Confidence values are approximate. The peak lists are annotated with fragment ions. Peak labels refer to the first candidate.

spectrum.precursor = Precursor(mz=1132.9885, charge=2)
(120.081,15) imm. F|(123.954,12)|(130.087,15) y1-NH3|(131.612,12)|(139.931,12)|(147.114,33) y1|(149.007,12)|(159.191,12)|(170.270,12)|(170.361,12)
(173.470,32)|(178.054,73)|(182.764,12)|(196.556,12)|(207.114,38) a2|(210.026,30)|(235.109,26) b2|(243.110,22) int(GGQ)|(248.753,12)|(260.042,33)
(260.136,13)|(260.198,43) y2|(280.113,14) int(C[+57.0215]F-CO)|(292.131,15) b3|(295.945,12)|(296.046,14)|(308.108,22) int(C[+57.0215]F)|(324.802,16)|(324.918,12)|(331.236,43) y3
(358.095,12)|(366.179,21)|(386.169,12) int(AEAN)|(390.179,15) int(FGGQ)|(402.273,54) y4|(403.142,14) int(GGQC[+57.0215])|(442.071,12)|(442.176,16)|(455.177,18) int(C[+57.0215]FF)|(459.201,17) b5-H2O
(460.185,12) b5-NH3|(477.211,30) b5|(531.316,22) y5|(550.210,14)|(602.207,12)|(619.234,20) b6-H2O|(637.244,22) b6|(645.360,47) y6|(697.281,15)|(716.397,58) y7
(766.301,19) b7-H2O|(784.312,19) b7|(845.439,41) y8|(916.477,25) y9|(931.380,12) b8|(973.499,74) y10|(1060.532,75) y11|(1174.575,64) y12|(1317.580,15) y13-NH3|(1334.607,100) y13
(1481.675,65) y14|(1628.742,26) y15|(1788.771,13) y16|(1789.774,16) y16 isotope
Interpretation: SFGGQC[+57.0215]FFC[+57.0215]NSGAEANEAAIK
Posterior probability: 99%
Elemental formula: C96H141N27O33S2
Precursor error: -0.1 ppm
Intensity explained: 72%
Bond coverage: 18 of 20
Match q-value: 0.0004
Protein: Acetylornithine aminotransferase (argD, Q1PX83)
Location: 94-114
Neutral mass: 2263.962 Da

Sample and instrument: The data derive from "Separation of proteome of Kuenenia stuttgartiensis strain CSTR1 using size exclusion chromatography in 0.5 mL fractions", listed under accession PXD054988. Sample species: Candidatus Kuenenia stuttgartensis. Protease: trypsin. Peptides were fragmented with HCD and the spectra were recorded on Orbitrap Fusion.